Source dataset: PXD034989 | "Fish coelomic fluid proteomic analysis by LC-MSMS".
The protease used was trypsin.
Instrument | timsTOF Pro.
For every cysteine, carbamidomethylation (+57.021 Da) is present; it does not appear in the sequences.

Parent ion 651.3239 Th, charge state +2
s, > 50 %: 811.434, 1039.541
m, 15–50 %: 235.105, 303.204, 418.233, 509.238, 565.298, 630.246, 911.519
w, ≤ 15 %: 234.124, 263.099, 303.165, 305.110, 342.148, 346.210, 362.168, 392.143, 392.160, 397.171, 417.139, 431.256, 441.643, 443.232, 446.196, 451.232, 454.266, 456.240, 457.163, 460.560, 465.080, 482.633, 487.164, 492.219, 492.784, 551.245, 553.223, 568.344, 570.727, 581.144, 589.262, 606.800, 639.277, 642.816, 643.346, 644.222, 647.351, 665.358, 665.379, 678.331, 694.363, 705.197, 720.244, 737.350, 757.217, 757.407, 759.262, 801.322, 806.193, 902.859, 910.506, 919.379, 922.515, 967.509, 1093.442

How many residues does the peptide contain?
Residue count: 11.

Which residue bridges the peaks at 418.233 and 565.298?
For a gap of 147.065, the match is phenylalanine (F), with residue mass 147.068.

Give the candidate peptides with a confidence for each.
DFEVFVFDVGK
Conf.: almost certain, 99%
Other candidates: none close

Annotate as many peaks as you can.
mz,ion
811.43,y_7+
1039.54,y_9+
565.30,y_5+
235.11,a_2+
509.24,FVFD internal
418.23,y_4+
303.20,y_3+
392.14,b_3+
642.82,prec-NH3++
910.51,y_8+
346.21,VFV internal
647.35,y_6-NH3+
263.10,b_2+
362.17,VFD internal
737.35,b_6+

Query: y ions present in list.
y3, y4, y5, y7, y8 and y9.

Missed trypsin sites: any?
There are none.

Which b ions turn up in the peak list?
b2, b3 and b6.